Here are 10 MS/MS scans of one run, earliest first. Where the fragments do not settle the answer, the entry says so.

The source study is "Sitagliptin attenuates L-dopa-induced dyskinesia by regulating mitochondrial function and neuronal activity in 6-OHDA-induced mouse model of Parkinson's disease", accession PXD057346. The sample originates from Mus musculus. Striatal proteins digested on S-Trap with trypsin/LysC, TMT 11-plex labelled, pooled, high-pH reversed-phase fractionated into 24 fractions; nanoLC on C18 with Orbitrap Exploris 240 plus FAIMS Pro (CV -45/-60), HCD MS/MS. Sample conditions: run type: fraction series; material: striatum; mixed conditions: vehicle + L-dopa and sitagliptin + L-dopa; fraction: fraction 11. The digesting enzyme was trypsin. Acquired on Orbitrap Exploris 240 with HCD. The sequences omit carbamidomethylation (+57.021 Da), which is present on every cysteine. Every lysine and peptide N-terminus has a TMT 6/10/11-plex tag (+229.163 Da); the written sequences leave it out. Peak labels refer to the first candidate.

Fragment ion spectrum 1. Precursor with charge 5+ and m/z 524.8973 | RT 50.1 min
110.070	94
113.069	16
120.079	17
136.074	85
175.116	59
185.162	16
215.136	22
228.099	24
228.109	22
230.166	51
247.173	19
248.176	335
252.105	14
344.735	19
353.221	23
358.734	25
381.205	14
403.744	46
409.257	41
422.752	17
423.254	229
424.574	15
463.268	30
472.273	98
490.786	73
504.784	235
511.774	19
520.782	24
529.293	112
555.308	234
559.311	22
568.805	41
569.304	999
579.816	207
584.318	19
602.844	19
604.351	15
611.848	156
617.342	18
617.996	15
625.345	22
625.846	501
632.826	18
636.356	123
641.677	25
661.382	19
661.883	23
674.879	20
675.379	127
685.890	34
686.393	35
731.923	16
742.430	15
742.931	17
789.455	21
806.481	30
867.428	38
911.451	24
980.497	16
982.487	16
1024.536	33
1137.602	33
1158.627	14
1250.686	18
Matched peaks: no assignments
Candidate peptides: unidentified

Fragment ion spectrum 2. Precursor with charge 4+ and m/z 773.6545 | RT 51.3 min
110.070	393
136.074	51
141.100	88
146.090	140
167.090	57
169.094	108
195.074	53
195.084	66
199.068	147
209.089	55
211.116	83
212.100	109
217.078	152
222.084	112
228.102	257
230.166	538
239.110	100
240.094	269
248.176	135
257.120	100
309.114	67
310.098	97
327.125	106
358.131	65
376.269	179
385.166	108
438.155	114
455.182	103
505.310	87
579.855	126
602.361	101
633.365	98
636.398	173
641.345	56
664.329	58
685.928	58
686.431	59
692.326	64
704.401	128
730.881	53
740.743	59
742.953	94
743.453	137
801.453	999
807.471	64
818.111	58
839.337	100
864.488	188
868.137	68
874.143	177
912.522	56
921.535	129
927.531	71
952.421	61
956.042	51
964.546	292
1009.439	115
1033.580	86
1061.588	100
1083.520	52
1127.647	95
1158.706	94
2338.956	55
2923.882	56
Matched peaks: no assignments
Candidate peptides: none found

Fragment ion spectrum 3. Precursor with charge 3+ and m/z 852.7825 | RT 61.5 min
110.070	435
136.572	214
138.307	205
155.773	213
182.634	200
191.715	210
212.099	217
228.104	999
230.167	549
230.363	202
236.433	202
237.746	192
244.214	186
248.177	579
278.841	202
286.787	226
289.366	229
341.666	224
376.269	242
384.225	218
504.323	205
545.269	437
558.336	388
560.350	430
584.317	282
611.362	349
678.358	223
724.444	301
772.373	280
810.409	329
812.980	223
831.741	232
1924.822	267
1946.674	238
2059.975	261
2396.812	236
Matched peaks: no assignments
Candidate peptides: unassigned

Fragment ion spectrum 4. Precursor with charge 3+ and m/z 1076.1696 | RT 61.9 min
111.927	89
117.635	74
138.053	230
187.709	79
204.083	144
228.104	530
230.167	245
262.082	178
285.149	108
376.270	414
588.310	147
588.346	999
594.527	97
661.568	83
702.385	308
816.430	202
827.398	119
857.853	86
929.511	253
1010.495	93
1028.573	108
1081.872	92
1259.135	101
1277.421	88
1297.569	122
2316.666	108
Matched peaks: no assignments
Candidate peptides: not identified

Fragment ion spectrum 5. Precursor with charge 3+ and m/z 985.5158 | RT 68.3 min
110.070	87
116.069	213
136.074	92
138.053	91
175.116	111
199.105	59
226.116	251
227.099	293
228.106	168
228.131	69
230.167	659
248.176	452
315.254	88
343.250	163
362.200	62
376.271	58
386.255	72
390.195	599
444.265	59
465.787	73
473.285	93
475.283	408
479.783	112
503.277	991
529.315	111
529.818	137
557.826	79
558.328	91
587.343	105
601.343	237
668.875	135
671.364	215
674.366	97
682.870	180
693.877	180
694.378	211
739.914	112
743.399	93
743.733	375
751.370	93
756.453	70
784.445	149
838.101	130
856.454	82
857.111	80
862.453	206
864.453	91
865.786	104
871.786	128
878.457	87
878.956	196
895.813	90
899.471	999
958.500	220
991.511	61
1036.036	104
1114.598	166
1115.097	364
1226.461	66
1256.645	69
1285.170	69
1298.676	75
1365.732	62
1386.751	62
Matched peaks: no assignments
Candidate peptides: no confident match

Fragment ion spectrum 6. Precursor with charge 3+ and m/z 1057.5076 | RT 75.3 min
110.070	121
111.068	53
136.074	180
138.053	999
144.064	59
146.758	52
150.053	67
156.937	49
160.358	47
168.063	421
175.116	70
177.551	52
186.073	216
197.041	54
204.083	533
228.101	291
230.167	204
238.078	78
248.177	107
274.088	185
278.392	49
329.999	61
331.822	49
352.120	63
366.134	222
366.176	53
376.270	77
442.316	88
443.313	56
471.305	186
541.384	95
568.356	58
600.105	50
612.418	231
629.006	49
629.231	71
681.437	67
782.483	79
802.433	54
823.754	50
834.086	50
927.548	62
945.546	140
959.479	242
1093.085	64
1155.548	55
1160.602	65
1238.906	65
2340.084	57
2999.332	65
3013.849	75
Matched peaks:
110.070: immonium H
136.074: immonium Y
175.116: y1
230.167: intact tag
443.313: a2
471.305: b2
568.356: b3
681.437: b4
782.483: b5
945.546: b6
959.479: y9
Candidate peptides:
- QLPITYPSAEEDVASHEDPVPSAMTTR (confidence 0.90)
Chemical formula: C134[13C]4H217N34[15N]O48S; Calculated mass: 3169.5440 Da; Organism: Mus musculus

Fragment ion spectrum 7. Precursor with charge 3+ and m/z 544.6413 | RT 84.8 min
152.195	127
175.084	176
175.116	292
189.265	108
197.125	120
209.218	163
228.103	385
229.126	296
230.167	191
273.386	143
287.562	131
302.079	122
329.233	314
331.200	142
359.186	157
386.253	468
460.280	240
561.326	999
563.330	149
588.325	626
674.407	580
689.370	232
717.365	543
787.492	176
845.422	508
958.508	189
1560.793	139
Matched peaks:
175.116: y1
230.167: intact tag
674.407: y6
787.492: y7
845.422: b5
958.508: b6
Candidate peptides:
- FEQPNIVISLSR (confidence 0.65)

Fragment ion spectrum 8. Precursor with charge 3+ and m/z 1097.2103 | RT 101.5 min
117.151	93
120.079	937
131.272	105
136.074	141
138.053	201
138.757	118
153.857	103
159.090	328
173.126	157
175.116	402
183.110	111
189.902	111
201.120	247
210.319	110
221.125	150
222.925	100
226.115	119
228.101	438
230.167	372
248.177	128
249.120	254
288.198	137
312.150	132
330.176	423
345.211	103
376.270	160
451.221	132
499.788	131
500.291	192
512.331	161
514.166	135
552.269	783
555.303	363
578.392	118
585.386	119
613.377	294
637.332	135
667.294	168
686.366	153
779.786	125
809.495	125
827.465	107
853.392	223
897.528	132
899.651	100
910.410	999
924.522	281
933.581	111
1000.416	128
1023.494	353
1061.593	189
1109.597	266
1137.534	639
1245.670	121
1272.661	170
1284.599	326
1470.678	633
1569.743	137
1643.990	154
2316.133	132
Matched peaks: no assignments
Candidate peptides: unknown

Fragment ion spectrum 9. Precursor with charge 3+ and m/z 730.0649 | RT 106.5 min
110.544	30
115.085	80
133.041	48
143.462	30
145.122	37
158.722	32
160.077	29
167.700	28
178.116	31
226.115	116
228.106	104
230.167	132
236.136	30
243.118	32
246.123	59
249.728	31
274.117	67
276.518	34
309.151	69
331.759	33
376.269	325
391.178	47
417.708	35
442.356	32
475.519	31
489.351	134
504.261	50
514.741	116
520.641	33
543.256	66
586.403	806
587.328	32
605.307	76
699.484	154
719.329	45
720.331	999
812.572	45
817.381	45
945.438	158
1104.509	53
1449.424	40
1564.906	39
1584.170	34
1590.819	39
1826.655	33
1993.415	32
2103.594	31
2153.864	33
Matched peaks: no assignments
Candidate peptides: unidentified

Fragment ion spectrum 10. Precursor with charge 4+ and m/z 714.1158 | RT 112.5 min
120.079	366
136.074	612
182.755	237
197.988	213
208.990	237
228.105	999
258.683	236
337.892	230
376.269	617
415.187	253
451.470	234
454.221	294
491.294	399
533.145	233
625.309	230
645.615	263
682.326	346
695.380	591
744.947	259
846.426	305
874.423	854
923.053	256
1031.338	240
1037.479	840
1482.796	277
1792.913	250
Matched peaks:
120.079: immonium F
136.074: immonium Y
376.269: y1
454.221: internal-PLDQ
491.294: y2
682.326: internal-PLDQID
695.380: y4
846.426: a6
874.423: b6
1037.479: b7
Candidate peptides:
- VTEEGEYIPLDQIDIDVGFDK (confidence 0.90)
Chemical formula: C123[13C]8H203N25[15N]2O43; Calculated mass: 2852.4737 Da; Organism: Mus musculus